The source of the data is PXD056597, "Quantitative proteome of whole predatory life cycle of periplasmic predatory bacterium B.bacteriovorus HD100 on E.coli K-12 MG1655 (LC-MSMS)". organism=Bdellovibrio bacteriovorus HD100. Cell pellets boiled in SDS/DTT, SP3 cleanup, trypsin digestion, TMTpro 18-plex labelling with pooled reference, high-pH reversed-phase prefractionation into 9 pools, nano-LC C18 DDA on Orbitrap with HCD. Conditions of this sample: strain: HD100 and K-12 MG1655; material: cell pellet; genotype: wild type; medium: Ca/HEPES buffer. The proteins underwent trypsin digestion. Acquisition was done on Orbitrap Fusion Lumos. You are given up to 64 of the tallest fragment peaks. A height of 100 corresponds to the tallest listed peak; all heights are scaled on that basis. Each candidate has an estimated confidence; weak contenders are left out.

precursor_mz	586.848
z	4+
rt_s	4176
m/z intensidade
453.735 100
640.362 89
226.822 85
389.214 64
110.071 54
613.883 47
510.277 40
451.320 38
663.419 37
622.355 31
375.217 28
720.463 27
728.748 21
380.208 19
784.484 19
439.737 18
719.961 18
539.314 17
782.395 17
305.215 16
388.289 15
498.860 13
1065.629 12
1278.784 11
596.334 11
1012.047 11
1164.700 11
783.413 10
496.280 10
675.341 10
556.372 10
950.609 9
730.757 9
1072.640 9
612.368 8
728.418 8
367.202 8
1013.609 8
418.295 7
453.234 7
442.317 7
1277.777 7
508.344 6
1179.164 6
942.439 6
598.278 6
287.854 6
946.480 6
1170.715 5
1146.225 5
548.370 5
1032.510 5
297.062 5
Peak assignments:
imm(H): 110.071
whole tag: 305.215
b4-H2O++: 380.208
b4++: 389.214
y2++: 442.317
y1: 451.320
b5++: 453.735
y3++: 498.860
b6++: 510.277
b2: 539.314
y4++: 556.372
a3: 612.368
y5++: 613.883
b3-H2O: 622.355
b3: 640.362
y6++: 663.419
y7++: 719.961
y7++ M+1: 720.463
y8++: 784.484
Peptide: (+304.21)-FSTHELVDDLK(+304.21)K(+304.21)
Certainty: almost certain, 99%
Alternatives: -
Chemical formula: C88[13C]21H177N19[15N]6O30
Backbone bonds with an ion: 10 of 11
Protein: Mpl protein (mpl, Q6MLQ5)
Protein positions: 392-403
Organism: Bdellovibrio bacteriovorus
Observed mass: 2343.363 Da
Residues the ladder does not order: F1-S2